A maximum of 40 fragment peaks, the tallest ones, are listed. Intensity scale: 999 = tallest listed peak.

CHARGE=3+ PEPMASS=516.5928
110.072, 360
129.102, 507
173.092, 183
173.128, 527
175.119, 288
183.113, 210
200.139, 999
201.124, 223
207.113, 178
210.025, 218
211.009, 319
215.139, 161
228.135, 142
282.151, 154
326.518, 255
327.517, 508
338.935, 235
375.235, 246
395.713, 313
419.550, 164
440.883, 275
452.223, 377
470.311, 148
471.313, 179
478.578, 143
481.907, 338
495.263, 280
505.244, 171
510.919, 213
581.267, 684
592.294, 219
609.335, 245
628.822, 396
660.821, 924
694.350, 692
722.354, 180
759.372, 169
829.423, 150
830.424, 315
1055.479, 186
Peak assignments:
175.119,y1 +R
452.223,y3 +NY
581.267,y4 +E
694.350,y5 +L
1055.479,y8 +DVM[Oxidation]
592.294,y9^2 +K
660.821,y10^2 +H
440.883,y10^3
478.578,y11^3 +L
228.135,b2 +NL
628.822,y10-CH4SO^2
200.139,a2
495.263,precursor-CH4SO^3
510.919,precursor-NH3^3
110.072,imm. H
Putative IDs:
* NLHKDVM[Oxidation]LENYR	firm
Modifications: oxidation on M7
Elemental formula: C66H106N20O21S
Calculated mass: 1546.7562 Da
Matched intensity: 50%
From protein: Zinc finger protein 624 (ZNF624, Q9P2J8)
Location: 77-88
Species: Homo sapiens
Neutral mass: 1546.757 Da
Order taken from the database: D5-M7, N10-Y11

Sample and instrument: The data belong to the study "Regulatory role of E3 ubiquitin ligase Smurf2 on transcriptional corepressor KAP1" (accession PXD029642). The sample was prepared from Homo sapiens. Sample details: strain: HEK293T; material: cells; genotype: FLAG-KAP1 overexpression. Digest: trypsin. Data were collected with HCD fragmentation on Q Exactive.